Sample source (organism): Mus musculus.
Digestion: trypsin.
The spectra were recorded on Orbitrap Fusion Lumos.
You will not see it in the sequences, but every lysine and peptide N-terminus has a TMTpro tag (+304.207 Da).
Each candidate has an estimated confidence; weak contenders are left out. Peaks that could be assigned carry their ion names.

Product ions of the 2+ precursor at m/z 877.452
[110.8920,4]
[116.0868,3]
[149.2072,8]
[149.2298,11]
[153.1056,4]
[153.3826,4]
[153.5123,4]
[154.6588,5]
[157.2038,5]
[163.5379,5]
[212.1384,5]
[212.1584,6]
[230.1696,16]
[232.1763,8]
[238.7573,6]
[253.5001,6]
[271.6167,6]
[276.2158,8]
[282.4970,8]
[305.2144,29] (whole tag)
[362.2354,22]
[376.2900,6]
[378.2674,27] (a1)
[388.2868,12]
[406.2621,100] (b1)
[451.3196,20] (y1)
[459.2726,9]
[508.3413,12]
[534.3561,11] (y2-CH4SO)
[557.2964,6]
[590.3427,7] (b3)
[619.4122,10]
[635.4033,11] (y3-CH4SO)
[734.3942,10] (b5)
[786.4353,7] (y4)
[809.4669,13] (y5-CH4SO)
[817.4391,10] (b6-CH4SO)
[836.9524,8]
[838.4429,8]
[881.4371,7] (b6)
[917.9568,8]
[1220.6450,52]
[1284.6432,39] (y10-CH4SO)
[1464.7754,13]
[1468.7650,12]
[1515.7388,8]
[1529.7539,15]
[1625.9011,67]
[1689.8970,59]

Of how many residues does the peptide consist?
Its length is 11 residues.

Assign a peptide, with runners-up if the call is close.
TPSSGM(ox)SSTM(ox)K (99%)

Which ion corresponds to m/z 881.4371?
The peak at m/z 881.4371 belongs to b6, i.e. the first 6 residues (TPSSGM), charge 1+.